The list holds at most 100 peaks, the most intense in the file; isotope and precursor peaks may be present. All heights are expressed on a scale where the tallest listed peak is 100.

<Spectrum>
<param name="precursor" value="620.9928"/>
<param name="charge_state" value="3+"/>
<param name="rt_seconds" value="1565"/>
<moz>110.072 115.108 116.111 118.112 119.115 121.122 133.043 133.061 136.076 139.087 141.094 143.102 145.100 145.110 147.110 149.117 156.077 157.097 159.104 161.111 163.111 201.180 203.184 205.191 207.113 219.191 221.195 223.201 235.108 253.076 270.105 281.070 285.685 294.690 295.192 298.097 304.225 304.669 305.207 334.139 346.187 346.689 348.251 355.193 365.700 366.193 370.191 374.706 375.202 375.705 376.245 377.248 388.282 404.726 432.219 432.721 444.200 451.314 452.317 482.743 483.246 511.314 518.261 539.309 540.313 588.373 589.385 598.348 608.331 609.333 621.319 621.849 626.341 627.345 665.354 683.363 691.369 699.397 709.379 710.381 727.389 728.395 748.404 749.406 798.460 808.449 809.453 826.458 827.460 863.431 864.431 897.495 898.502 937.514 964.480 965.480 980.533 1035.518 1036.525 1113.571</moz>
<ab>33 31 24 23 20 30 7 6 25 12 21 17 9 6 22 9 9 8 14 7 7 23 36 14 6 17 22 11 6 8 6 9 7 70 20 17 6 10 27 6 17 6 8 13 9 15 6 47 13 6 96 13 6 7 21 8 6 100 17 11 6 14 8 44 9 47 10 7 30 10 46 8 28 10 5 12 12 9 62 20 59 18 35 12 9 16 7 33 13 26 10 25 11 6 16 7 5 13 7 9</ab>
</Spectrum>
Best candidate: [iTRAQ8plex]-AYSTVATN[Deamidated]C[Carbamidomethyl]HK[iTRAQ8plex] [99%]
Precursor mass error: -5.1 ppm | Explained intensity: 70%
Annotated peaks:
451.314  y1
588.373  y2
294.690  y2++
748.404  y3
374.706  y3++
863.431  y4
432.219  y4++
964.480  y5
482.743  y5++
1035.518  y6
518.261  y6++
376.245  b1
539.309  b2
626.341  b3
727.389  b4
826.458  b5
897.495  b6
1113.571  b8
366.193  y3-NH3++
608.331  b3-H2O
709.379  b4-H2O
808.449  b5-H2O
980.533  b7-H2O
348.251  a1
511.314  a2
598.348  a3
699.397  a4
798.460  a5
298.097  int(C[Carbamidomethyl]H)
110.072  immonium H
133.043  immonium C(cam)
136.076  immonium Y
115.108  tag reporter
116.111  tag reporter
118.112  tag reporter
119.115  tag reporter
121.122  tag reporter
295.192  y2++ isotope
377.248  b1 isotope
432.721  y4++ isotope
452.317  y1 isotope
483.246  y5++ isotope
540.313  b2 isotope
609.333  b3-H2O isotope
627.345  b3 isotope
710.381  b4-H2O isotope
728.395  b4 isotope
749.406  y3 isotope
809.453  b5-H2O isotope
827.460  b5 isotope
864.431  y4 isotope
898.502  b6 isotope
965.480  y5 isotope
1036.525  y6 isotope

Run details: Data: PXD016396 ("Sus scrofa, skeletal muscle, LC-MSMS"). Taxonomy: Sus scrofa domesticus. Conditions of this sample: run type: fraction series; strain: Duroc x Landrace x Large White crossbred; material: longissimus dorsi skeletal muscle; multiplexed diets: control (1.31% lysine), lysine deficiency (0.83% lysine), lysine rescue, pooled reference; fraction: 10. The digesting enzyme was trypsin. Instrument: Orbitrap Fusion, HCD.